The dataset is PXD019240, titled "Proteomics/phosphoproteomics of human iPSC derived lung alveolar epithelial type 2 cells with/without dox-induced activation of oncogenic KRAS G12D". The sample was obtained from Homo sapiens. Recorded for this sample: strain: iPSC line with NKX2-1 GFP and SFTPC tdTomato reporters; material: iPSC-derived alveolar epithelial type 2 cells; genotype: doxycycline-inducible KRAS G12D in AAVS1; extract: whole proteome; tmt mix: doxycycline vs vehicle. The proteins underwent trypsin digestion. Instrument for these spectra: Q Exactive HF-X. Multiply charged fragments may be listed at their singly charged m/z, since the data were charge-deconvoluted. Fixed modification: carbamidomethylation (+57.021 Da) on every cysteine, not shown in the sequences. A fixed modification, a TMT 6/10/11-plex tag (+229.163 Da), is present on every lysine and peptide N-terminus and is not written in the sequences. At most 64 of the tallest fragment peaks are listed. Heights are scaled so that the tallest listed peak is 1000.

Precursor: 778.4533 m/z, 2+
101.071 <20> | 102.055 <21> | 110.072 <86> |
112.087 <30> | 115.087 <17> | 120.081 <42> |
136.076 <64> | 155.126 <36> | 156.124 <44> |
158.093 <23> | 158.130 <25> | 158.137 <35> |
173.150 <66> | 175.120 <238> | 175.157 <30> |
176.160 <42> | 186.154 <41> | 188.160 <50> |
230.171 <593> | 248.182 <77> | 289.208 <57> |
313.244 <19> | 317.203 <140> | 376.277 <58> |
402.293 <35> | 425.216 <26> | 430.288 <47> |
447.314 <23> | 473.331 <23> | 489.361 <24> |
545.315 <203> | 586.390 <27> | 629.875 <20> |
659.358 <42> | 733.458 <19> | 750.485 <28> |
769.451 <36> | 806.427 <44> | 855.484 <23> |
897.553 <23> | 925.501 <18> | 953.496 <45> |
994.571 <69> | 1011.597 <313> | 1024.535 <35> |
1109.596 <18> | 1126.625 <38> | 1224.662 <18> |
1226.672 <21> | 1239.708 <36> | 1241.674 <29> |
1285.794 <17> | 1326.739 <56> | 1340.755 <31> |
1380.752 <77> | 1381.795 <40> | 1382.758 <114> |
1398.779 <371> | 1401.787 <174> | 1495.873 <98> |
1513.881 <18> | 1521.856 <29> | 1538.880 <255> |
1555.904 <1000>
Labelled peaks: R-17 immonium (112.087) | F immonium (120.081) | y1-17 (158.093) | y1 (175.120) | whole tag (230.171) | a1 (289.208) | b1 (317.203) | a2 (402.293) | b2 (430.288) | b3 (545.315) | y3-17 (586.390) | b4 (659.358) | y4-17 (733.458) | y4 (750.485) | p-18^2 (769.451) | b5 (806.427) | y5 (897.553) | a6 (925.501) | b6 (953.496) | y6-17 (994.571) | y6 (1011.597) | b7 (1024.535) | y7-17 (1109.596) | y7 (1126.625) | y8 (1239.708) | b8 (1381.795) | p (1555.904)
Peptide: SLDNFFAKR (confidence 0.99)
Chemical formula: C66[13C]8H116N16[15N]2O18 | Calculated monoisotopic mass: 1554.8924 Da | Intensity explained: 60% | Cleavages seen: 8 of 8 | From protein: Protein CDV3 homolog (CDV3, Q9UKY7) | Protein positions: 8-16 | Neutral mass: 1554.892 Da | Stretches of unproven order: none